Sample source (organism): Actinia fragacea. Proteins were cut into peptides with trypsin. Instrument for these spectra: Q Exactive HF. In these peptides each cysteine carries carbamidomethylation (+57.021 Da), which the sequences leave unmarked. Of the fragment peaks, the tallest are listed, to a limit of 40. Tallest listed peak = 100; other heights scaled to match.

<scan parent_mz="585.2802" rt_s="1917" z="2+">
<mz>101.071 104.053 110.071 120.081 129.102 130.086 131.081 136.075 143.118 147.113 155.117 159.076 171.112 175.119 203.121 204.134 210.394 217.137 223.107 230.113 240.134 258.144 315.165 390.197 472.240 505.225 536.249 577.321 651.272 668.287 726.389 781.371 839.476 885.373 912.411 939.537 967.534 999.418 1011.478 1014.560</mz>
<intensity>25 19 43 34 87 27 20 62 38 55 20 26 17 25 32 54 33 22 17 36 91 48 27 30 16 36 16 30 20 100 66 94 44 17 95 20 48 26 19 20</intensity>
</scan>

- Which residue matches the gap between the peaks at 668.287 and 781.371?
  They sit 113.084 apart, and that matches leucine or isoleucine (L/I) (residue mass 113.084).

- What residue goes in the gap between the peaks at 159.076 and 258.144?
  The spacing of 99.068 matches valine (V), whose residue mass is 99.068.

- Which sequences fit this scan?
  ASVMLYDNEK [confident]

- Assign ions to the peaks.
  668.287 = y5 | 912.411 = y7 | 781.371 = y6 | 240.134 = b3-18 | 129.102 = y1-18 | 136.075 = imm Y | 147.113 = y1 | 258.144 = b3 | 505.225 = y4 | 390.197 = y3 | 130.086 = y1-17 | 159.076 = b2 | 131.081 = a2 | 1011.478 = y8 | 104.053 = imm M
Probably mixed in: RPPVFELQGK, 2+, precursor 585.84. Ions: 204.134 = y2 | 726.389 = b6 | 839.476 = b7 | 967.534 = b8 | 1014.560 = y9